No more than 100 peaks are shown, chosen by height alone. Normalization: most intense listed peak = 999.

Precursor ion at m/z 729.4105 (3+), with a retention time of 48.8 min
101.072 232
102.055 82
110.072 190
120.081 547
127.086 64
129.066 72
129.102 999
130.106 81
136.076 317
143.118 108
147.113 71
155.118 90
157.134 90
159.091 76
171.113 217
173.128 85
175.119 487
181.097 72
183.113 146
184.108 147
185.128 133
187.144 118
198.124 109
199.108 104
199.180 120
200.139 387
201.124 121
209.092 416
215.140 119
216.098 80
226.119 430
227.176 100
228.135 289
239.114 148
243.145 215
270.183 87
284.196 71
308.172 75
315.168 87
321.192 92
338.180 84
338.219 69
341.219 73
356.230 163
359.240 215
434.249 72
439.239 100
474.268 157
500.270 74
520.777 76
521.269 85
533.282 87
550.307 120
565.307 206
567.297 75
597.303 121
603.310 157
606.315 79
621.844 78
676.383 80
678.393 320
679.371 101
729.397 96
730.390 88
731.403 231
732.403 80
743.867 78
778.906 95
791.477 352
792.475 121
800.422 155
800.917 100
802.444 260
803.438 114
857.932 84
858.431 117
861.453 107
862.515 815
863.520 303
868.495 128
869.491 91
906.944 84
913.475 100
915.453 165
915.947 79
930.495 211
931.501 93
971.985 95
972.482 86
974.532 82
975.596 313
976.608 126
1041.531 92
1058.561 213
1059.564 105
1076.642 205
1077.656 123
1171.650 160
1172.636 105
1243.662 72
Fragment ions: 175.12 -> y1 +R | 338.18 -> y2 +Y | 565.31 -> y4 +NI | 678.39 -> y5 +L | 791.48 -> y6 +L | 862.52 -> y7 +A | 975.60 -> y8 +I | 1076.64 -> y9 +T | 171.11 -> b1 +[+57.0215]-L | 308.17 -> b2 +H | 550.31 -> b4 +NK | 606.32 -> b10^2 | 533.28 -> b4-NH3 | 439.24 -> b7-H2O^2 | 597.30 -> b10-H2O^2 | 802.44 -> b14-H2O^2 | 143.12 -> a1 | 341.22 -> int. LLN | 474.27 -> int. KPTF | 101.07 -> imm. Q | 110.07 -> imm. H | 120.08 -> imm. F | 136.08 -> imm. Y | 792.48 -> y6 isotope | 863.52 -> y7 isotope | 976.61 -> y8 isotope
Call: [+57.0215]-LHNKPTFSQTIALLNIYR (0.85)
PTMs: carbamidomethylation on the N-terminus | Monoisotopic mass: 2185.2008 Da | Precursor error: +4.1 ppm | Backbone bonds with an ion: 11 of 17 | Source protein: Splicing factor U2AF 35 kDa subunit (U2af1, Q9D883) | Position in protein: 36-53 | Taxon: Mus musculus | Observed mass: 2185.210 Da | Residues whose order the peaks leave open: N3-K4, P5-Q9, N15-I16

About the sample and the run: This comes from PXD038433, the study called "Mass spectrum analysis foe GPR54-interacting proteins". The material is from Mus musculus. Conditions of this sample: strain: RAW264.7; material: macrophage cell line whole-cell lysate; time: 20 minutes; extract: anti-Gpr54 immunoprecipitation, on-bead tryptic digest. The proteins underwent trypsin digestion. These are HCD spectra acquired on Q Exactive.